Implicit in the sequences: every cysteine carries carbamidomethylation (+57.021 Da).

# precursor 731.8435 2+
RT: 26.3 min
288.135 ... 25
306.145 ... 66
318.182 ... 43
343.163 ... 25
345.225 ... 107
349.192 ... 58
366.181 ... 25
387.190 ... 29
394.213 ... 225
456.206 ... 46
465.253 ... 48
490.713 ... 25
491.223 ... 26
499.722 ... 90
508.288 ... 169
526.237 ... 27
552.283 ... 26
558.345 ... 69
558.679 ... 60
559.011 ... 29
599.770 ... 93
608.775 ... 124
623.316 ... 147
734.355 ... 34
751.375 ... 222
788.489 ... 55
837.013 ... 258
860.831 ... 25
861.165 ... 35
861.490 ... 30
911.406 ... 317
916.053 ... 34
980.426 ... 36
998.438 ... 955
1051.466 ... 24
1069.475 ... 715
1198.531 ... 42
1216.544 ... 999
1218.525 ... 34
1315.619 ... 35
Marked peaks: 345.23 y3, 508.29 y4, 623.32 y5, 751.38 y6, 911.41 y7, 456.21 y7++, 998.44 y8, 499.72 y8++, 1069.48 y9, 1216.54 y10, 608.78 y10++, 1315.62 y11, 394.21 b3, 465.25 b4, 552.28 b5, 734.36 y6-NH3, 980.43 y8-H2O, 490.71 y8-H2O++, 1051.47 y9-H2O, 526.24 y9-H2O++, 1198.53 y10-H2O, 599.77 y10-H2O++, 288.14 internal FAS-H2O, 306.15 internal FAS, 318.18 internal VFA
Sequence: FVFASCQDYIGR
Confidence: very high
Molecular formula: C66H95N17O19S | Explained intensity: 85% | Bonds covered: 9 of 11 | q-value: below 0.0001 | Residues whose order the peaks leave open: I10-R12

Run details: The material is from Myxococcus xanthus DK 1622. Recorded for this sample: strain: DK1622 background; material: cells. The digest was prepared with trypsin. MS instrument: Orbitrap Exploris 480 | fragmentation: HCD.